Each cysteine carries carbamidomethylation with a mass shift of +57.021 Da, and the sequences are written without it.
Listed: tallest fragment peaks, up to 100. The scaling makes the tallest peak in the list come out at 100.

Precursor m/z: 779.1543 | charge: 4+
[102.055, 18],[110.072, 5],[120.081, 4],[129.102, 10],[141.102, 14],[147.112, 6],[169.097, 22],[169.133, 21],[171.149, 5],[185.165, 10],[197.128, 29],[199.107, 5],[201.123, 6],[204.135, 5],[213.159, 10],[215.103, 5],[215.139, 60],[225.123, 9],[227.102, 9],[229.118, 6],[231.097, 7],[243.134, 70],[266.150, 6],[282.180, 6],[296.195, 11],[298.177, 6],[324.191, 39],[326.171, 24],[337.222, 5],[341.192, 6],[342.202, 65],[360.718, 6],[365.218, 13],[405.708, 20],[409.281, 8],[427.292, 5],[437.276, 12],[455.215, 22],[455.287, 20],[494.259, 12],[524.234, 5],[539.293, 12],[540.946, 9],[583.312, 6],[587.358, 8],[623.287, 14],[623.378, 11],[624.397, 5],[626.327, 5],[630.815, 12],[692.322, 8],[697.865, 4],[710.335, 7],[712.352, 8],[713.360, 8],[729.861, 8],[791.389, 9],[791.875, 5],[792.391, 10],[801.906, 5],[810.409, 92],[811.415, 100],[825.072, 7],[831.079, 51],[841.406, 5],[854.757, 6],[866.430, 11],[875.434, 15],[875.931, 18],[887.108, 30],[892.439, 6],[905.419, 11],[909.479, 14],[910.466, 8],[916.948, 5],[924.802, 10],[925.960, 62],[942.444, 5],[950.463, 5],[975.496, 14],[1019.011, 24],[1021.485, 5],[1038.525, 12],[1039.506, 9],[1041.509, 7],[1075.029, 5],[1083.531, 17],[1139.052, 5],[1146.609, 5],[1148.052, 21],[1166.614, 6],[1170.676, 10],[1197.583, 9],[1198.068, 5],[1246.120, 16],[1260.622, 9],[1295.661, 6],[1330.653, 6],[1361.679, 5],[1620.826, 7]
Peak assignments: y8 = 810.409, b2 = 243.134, b3 = 342.202, y17^2+ = 925.960, a2 = 215.139, y23^3+ = 831.079, b3-H2O = 324.191, y25^3+ = 887.108, int. PV = 197.128, int. PVE = 326.171, y19^2+ = 1019.011, int. PVEE = 455.215, int. PA = 169.097, y21^2+ = 1148.052, int. PV-CO = 169.133, b4 = 455.287, y8^2+ = 405.708, y16^2+ 13C = 875.931, a1 = 102.055, y20^2+ = 1083.531, y23^2+ = 1246.120, y16^2+ = 875.434, y18^2+ = 975.496, int. PA-CO = 141.102, y9 = 909.479, int. PAPV = 365.218, y10 = 1038.525, y5 = 539.293, int. PAPVE = 494.259, b4-H2O = 437.276, y16-H2O^2+ = 866.430, b6 = 623.378, y26^3+ = 924.802, int. IV-CO = 185.165, y1-H2O = 129.102, int. IV = 213.159, int. EP = 227.102, y22^2+ = 1197.583, b2-H2O = 225.123, y15^3+ = 540.946, y7 = 713.360, int. PEVEKE = 712.352, int. TE = 231.097, y15 = 1620.826, y12 = 1295.661, int. PEVEK = 583.312, y11 = 1166.614, int. VE = 229.118, int. PAP = 266.150, y3 = 341.192, int. VT = 201.123, y1 = 147.112, y24^3+ = 854.757, int. LPA = 282.180, a4 = 427.292, y17-H2O^2+ = 916.948, y6 = 626.327, y15-H2O^2+ = 801.906, int. PT = 199.107, y10-NH3 = 1021.485, imm. H = 110.072, y21-H2O^2+ = 1139.052, y2 = 204.135, b11-H2O = 1146.609, y13^2+ = 697.865
Call: EIVLPAPVEESVTEPEVEKEVPSSPTHGK
Reliability: high
Mods: none
Molecular formula: C137H221N33O49
Precursor error: +2.1 ppm
Explained intensity: 76%
Backbone bonds with an ion: 25 of 28
Species: Marchantia polymorpha
Observed mass: 3112.588 Da

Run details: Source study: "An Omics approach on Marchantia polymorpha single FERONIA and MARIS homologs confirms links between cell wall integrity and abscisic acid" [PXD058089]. Source organism: Marchantia polymorpha. The sample: run type: fraction series; material: thallus with rhizoids; pooled conditions: Tak-1, Tak-2, Mpfer-1, Mpmri-1; extract: strong cation exchange fractionation; fraction: SCX fraction 6. Protein digestion was performed with trypsin. The measurements used Q Exactive Plus as the mass spectrometer and HCD for fragmentation.